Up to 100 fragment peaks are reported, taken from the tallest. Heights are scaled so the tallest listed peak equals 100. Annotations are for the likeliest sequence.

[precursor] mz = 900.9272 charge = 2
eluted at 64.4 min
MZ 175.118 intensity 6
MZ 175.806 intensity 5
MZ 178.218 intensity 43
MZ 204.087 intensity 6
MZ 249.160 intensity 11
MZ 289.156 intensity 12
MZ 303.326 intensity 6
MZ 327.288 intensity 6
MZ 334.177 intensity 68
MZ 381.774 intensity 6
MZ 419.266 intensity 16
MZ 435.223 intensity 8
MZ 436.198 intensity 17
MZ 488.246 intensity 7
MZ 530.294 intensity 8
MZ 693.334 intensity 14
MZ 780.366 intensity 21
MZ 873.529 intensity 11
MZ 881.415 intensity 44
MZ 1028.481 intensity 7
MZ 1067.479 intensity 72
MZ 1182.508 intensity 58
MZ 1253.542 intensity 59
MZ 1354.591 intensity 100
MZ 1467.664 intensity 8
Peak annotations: {"175.12": "y1+ +R", "436.20": "y3+ +TC[Carbamidomethyl]", "693.33": "y6+ +GSI", "780.37": "y7+ +S", "881.42": "y8+ +T", "1067.48": "y10+ +GE", "1182.51": "y11+ +D", "1253.54": "y12+ +A", "1354.59": "y13+ +T", "1467.66": "y14+ +I", "334.18": "b3+ +LGY", "530.29": "b5-H2O+", "435.22": "internal GYIT"}
Likeliest peptide: LGYITADGETSGSITC[Carbamidomethyl]R
Estimated confidence: almost certain, 99%
Modified residues: carbamidomethylation on C16
Elemental formula: C74H121N21O29S
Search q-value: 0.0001
Observed mass: 1799.840 Da

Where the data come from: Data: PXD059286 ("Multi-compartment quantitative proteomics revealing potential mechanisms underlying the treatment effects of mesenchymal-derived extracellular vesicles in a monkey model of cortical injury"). The sample was obtained from Macaca mulatta. Recorded for this sample: material: depleted plasma; health: cortical injury of primary motor cortex; time: 14 days after injury (before second infusion). The proteins had been digested by trypsin. Spectra from Orbitrap Fusion Lumos, fragmentation method HCD.